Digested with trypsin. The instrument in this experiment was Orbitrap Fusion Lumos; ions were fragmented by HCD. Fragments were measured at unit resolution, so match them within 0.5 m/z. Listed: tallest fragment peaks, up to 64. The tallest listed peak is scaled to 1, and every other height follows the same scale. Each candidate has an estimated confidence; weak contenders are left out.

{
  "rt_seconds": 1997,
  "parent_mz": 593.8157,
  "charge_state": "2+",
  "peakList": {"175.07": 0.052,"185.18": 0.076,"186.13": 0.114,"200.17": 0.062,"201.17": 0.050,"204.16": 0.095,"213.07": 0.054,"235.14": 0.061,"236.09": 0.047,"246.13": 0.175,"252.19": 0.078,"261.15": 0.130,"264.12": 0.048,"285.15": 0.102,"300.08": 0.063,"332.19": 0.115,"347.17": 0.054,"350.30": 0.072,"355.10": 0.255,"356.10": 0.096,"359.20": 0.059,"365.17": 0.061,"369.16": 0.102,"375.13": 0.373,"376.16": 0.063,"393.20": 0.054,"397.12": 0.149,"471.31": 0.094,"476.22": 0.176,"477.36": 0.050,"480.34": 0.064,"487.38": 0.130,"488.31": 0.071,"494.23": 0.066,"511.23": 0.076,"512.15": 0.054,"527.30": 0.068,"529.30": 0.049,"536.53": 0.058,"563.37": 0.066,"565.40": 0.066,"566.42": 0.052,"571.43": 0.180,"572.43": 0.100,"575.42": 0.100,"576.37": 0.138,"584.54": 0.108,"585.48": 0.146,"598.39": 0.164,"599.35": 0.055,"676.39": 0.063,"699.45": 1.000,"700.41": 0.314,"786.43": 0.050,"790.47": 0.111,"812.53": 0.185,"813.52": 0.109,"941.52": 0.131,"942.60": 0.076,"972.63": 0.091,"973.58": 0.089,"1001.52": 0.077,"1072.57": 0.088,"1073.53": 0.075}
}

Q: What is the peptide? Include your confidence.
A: [Carbamyl]-AMEIPDAIRK, probability 0.85

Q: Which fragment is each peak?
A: b2 at 246.13, y2-H2O at 285.15, a3 at 347.17, y6++ at 350.30, b3 at 375.13, b3 13C at 376.16, y8++ at 471.31, y4 at 487.38, y6 at 699.45, y7 at 812.53, y7 13C at 813.52, y8 at 941.52, y8 13C at 942.60, y9 at 1072.57, y9 13C at 1073.53